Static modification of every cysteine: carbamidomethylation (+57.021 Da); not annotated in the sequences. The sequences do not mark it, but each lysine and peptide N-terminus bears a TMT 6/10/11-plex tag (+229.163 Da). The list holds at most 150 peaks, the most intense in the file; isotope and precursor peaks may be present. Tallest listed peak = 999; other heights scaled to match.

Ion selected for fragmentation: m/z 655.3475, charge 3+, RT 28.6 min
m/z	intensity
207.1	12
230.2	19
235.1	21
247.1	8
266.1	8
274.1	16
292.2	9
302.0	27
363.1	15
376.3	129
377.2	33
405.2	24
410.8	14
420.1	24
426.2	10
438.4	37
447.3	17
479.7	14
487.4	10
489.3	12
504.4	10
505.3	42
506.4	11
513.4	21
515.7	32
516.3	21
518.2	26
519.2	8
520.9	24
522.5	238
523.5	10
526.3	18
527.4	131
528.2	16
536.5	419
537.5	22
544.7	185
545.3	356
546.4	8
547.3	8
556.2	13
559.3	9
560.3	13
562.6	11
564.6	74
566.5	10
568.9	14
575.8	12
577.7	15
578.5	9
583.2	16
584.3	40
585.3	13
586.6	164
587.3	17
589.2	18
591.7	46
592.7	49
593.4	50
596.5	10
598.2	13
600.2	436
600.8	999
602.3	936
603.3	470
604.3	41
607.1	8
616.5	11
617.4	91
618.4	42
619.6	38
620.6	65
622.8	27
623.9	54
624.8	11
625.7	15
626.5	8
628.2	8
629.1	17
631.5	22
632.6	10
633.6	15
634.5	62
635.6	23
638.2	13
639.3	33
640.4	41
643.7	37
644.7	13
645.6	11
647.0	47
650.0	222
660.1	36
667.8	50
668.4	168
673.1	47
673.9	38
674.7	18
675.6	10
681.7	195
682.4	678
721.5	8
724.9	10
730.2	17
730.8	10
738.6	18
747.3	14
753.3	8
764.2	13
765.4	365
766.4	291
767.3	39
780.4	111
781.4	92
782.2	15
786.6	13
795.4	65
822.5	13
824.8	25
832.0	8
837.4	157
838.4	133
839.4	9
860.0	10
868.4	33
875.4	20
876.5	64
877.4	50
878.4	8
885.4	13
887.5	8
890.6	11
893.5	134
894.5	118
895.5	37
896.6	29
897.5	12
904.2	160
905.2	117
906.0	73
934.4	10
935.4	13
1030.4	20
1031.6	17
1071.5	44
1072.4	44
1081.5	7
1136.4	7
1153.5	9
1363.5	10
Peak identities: [(376.3, "y1 +K"), (505.3, "y2 +E"), (602.3, "y3 +P"), (765.4, "y4 +Y"), (893.5, "y5 +Q"), (515.7, "y6(2+) +H"), (592.7, "y8(2+) +GP"), (518.2, "b3 +SSN"), (617.4, "b4 +V"), (780.4, "b5 +Y"), (837.4, "b6 +G"), (1071.5, "b8 +PH"), (536.5, "b8(2+)"), (600.2, "b9(2+) +Q"), (681.7, "b10(2+) +Y"), (875.4, "y5-18"), (876.5, "y5-17"), (527.4, "b8-18(2+)"), (377.2, "y1 13C"), (506.4, "y2 13C"), (519.2, "b3 13C"), (603.3, "y3 13C"), (618.4, "b4 13C")]
Candidate peptides: {"SSNVYGPHQYPEK": 0.99}
Mods: only the fixed ones
Theoretical neutral mass: 1963.0205 Da
Mass error: +0.1 ppm
Species: Homo sapiens
Observed mass: 1963.021 Da

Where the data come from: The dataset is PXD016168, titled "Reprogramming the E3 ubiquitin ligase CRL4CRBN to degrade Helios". The material is from Homo sapiens. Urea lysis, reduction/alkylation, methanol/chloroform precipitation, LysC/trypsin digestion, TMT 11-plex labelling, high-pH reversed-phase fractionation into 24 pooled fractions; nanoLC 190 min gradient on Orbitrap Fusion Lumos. Conditions of this sample: run type: fraction series; strain: Jurkat; material: cells; health: T-cell acute lymphoblastic leukemia cell line; time: 4 hours; tmt channels: vehicle (DMSO) x3, ALV1 1 µM, ALV2 1 µM; fraction: 6. Protein cleavage by trypsin. How were the spectra acquired? On Orbitrap Fusion Lumos, using CID. Low-resolution MS/MS; allow 0.5 m/z on fragment masses.